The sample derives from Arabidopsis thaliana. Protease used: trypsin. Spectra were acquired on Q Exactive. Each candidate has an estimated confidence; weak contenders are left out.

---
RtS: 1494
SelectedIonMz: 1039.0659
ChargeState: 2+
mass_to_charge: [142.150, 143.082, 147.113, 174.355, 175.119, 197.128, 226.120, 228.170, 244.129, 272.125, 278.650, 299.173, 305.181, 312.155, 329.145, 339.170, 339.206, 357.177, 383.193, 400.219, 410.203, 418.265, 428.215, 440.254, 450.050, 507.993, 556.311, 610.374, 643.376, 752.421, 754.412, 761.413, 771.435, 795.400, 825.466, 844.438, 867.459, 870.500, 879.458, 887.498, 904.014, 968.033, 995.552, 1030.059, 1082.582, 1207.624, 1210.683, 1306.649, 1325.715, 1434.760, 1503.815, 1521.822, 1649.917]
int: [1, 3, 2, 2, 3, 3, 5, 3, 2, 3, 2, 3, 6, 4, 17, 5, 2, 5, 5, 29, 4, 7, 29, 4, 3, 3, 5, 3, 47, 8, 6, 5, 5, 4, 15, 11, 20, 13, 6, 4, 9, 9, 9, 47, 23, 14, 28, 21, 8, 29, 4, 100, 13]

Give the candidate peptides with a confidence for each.
AAEGVKPVDKPDVQPQLGTK - firm, 99%

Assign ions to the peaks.
y1 at 147.11, y3 at 305.18, y4 at 418.27, y6 at 643.38, y7 at 771.44, y8 at 870.50, y10 at 1082.58, y11 at 1210.68, y12 at 1325.72, y14 at 1521.82, y14(2+) at 761.41, y15 at 1649.92, y15(2+) at 825.47, y18(2+) at 968.03, b2 at 143.08, b3 at 272.13, b4 at 329.15, b5 at 428.22, b6 at 556.31, b8 at 752.42, b9 at 867.46, b10 at 995.55, b12 at 1207.62, b14 at 1434.76, y7-17 at 754.41, y14-18 at 1503.82, b5-18 at 410.20, a3 at 244.13, a5 at 400.22, p-18(2+) at 1030.06, int(PV) at 197.13, int(QP) at 226.12, int(VK) at 228.17, int(QLG) at 299.17, int(PVD) at 312.16, int(AEGV) at 357.18

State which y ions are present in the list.
y1, y3, y4, y6, y7, y8, y10, y11, y12, y14, y15 and y18.

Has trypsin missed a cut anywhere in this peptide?
None.

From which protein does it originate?
Nucleic acid-binding, OB-fold-like protein (At2g40660, Q93VB0), residues 172 to 191 (other genes whose proteins hold it: 4).

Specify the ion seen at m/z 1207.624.
The ion observed at m/z 1207.624 is b12. It represents the first 12 residues (AAEGVKPVDKPD), charge 1+.